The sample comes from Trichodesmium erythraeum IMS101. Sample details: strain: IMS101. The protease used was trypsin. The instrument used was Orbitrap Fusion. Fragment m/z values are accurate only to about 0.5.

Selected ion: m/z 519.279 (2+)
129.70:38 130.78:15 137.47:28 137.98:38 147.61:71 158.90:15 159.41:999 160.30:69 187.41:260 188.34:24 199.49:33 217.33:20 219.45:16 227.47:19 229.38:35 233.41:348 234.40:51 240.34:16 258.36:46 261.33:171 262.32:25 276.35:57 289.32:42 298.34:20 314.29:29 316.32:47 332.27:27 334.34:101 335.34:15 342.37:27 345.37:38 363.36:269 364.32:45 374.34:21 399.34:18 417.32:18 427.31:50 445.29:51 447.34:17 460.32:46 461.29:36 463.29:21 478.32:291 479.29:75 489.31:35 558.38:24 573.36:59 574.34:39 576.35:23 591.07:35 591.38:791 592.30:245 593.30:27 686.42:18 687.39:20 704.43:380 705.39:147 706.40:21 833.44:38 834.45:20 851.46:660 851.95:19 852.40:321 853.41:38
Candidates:
1) SVFIIDSEK (confidence 99%)
PTMs: none
Molecular formula: C47H76N10O16
Explained intensity: 68%
Cleavages seen: 6 of 8
From protein: 1-Cys peroxiredoxin (Tery_5038, Q10UX6)
Position in protein: 123-131
Order not fixed by the main ion series: S1-V2, E8-K9
Ion assignments: 159.41: a2 | 187.41: b2 | 258.36: y2-18 | 276.35: y2 | 316.32: b3-18 | 334.34: b3 | 345.37: y3-18 | 363.36: y3 | 364.32: y3 M+1 | 460.32: y4-18 | 478.32: y4 | 479.29: y4 M+1 | 573.36: y5-18 | 591.38: y5 | 592.30: y5 M+1 | 704.43: y6 | 705.39: y6 M+1 | 851.46: y7